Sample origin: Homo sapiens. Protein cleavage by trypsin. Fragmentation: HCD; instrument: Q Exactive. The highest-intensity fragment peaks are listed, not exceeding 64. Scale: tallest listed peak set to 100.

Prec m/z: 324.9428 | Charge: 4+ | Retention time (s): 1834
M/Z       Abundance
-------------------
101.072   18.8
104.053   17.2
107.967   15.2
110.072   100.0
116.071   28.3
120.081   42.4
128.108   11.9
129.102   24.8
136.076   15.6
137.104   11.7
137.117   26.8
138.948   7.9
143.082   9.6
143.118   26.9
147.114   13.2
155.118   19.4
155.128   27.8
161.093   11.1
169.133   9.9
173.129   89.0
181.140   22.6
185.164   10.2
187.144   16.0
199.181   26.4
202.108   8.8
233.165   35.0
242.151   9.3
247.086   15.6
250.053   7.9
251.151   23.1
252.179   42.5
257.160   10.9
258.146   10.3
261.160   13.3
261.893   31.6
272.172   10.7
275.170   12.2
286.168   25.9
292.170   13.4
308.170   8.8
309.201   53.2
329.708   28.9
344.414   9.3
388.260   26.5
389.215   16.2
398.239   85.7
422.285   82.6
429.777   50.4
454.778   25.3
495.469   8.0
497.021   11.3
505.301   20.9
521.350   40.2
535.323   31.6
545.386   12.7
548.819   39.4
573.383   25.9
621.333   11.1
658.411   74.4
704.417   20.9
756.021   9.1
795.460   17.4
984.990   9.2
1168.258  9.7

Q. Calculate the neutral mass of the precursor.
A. (m/z − 1.00728) × 4 = 1295.742 Da.

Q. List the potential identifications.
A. TVSTLHHVLQR[Label:13C(6)] (confident, 99%)

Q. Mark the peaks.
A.
181.140,y1
309.201,y2
422.285,y3
521.350,y4
658.411,y5
329.708,y5^2
795.460,y6
398.239,y6^2
454.778,y7^2
505.301,y8^2
548.819,y9^2
292.170,y2-NH3
621.333,b6-H2O
173.129,a2
242.151,int. LQ
251.151,int. LH
101.072,immonium Q
110.072,immonium H

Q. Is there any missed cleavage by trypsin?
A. Zero missed sites.

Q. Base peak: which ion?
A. m/z 110.072 is labelled immonium H, which refers to the immonium ion of histidine.